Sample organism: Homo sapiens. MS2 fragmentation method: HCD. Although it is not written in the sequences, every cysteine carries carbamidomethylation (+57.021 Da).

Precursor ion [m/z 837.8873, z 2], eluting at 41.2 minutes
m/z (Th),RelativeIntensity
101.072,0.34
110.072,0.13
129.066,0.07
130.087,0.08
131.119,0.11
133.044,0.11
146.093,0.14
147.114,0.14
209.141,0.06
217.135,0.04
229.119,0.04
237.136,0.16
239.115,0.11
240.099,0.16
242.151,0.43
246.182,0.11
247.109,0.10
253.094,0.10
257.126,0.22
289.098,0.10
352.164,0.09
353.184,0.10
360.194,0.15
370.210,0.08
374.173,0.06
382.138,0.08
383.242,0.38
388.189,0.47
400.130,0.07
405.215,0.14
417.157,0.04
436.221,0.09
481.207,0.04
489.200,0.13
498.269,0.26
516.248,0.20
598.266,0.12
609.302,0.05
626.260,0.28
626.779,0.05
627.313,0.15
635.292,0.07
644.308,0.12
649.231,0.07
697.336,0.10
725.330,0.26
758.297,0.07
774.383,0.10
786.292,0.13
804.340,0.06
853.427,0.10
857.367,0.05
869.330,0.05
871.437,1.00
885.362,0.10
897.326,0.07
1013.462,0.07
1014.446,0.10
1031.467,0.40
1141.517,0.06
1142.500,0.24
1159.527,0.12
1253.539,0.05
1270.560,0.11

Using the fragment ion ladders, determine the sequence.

A precursor at m/z 837.8873 with charge 2+ means a neutral mass of 1673.760 Da.

y series, read from the C-terminus, starting from water plus a proton (19.018):
y1 147.114: +128.096 = K
y2 246.182: +99.068 = V
y3 383.242: +137.060 = H
y4 498.269: +115.027 = D
y5 627.313: +129.044 = E
y6 774.383: +147.070 = F
y7 871.437: +97.054 = P
y8 1031.467: +160.030 = C(+57.02)
y9 1159.527: +128.060 = Q
What remains between the final y ion and the whole peptide (MH+)? 515.24 = an unresolved gap

b ladder as read from the N-terminus, with a proton (1.007) as the base:
b? 388.189: +387.182 = an unresolved gap
b? 516.248: +128.059 = Q
b? 644.308: +128.060 = Q
b? 804.340: +160.032 = C(+57.02)

Reading, N- to C-terminus: {387.182}QQCPFEDHVK (unresolved stretches are given as masses).

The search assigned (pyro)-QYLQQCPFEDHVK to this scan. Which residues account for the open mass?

387.182 Da is (pyro)-QYL, whose residues add up to 387.179.
Whole peptide: calculated 1673.751 Da, measured 1673.760.

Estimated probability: 0.99
Identified fragments: immonium Q (101.07) | immonium H (110.07) | y1-NH3 (130.09) | immonium C(cam) (133.04) | y1 (147.11) | internal-HV-CO (209.14) | internal-HV (237.14) | internal-LQ (242.15) | y2 (246.18) | a2 (247.11) | internal-DH (253.09) | internal-QQ (257.13) | internal-QC (289.10) | internal-DHV (352.16) | a3 (360.19) | internal-LQQ (370.21) | internal-PFE (374.17) | internal-EDH (382.14) | y3 (383.24) | b3 (388.19) | internal-YLQ (405.22) | internal-QQC (417.16) | y7(2+) (436.22) | internal-EDHV (481.21) | internal-PFED (489.20) | y4 (498.27) | b4 (516.25) | y5-H2O (609.30) | internal-PFEDH (626.26) | y5 (627.31) | y10-H2O(2+) (635.29) | b5 (644.31) | internal-PFEDHV (725.33) | y6 (774.38) | b6 (804.34) | y7-H2O (853.43) | y7 (871.44) | y8-H2O (1013.46) | y8-NH3 (1014.45) | y8 (1031.47) | y9-H2O (1141.52) | y9-NH3 (1142.50) | y9 (1159.53) | y10-NH3 (1270.56)